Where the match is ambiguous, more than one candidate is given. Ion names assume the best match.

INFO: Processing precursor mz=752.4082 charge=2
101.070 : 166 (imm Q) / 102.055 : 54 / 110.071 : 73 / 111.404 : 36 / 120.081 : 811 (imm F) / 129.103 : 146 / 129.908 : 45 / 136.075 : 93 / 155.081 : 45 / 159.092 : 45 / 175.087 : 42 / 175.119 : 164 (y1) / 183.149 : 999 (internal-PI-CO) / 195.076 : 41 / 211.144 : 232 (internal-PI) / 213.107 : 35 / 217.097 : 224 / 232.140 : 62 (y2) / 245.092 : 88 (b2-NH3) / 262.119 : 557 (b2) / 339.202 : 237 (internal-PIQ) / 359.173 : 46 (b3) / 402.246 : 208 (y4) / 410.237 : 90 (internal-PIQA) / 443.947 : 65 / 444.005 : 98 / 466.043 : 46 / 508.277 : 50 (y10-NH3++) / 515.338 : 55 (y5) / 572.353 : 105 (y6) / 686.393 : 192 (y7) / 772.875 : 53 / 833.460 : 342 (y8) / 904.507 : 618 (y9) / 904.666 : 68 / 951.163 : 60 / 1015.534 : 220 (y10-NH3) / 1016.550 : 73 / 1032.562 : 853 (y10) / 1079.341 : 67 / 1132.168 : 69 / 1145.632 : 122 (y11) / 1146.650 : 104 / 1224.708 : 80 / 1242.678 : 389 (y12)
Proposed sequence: FNPIQAFNGLGIGR [near certain]
Modifications: none; Elemental formula: C69H106N20O18; Calculated monoisotopic mass: 1502.7994 Da; Precursor error: +1.6 ppm; Matched intensity: 80%; Precursor neutral mass: 1502.802 Da

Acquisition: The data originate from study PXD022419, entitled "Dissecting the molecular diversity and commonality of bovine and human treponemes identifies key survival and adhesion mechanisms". Recorded for this sample: material: cell pellet. Proteins were digested with trypsin. The mass spectrometer used for acquisition was Q Exactive.